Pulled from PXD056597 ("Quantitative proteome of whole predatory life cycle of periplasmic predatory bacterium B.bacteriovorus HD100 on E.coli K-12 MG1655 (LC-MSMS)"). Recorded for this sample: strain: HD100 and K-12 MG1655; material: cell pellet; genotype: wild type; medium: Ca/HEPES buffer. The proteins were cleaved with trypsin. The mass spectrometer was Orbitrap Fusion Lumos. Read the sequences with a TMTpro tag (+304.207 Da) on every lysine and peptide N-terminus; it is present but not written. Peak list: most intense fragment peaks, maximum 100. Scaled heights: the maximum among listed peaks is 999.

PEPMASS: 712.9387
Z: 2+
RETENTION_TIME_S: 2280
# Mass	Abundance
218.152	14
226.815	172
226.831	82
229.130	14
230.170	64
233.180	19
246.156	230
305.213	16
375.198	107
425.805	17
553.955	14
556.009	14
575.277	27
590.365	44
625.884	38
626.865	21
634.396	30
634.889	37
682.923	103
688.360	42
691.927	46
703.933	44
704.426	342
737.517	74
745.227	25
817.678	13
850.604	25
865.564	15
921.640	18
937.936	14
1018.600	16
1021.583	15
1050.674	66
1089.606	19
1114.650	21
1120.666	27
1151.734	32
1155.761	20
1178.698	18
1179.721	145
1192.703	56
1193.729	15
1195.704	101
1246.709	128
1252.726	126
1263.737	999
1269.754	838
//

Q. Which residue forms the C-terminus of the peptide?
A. It is arginine (R).

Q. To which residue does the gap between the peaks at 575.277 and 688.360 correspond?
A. A gap of 113.083 fits leucine or isoleucine (L/I), residue mass 113.084.

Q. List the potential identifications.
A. KIAEEAR (confident)

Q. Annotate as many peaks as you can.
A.
- 246.156: y2
- 375.198: y3
- 575.277: y5
- 688.360: y6
- 737.517: b1
- 850.604: b2
- 921.640: b3
- 1050.674: b4
- 1179.721: b5
- 590.365: b5^2+
- 625.884: b6^2+
- 229.130: y2-17
- 1151.734: a5
- 703.933: precursor-18^2+
- 704.426: precursor-17^2+
- 305.213: cleaved tag

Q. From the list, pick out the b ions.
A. b1, b2, b3, b4, b5 and b6.

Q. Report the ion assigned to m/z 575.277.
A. m/z 575.277 is labelled y5, which refers to the last 5 residues (AEEAR), charge 1+.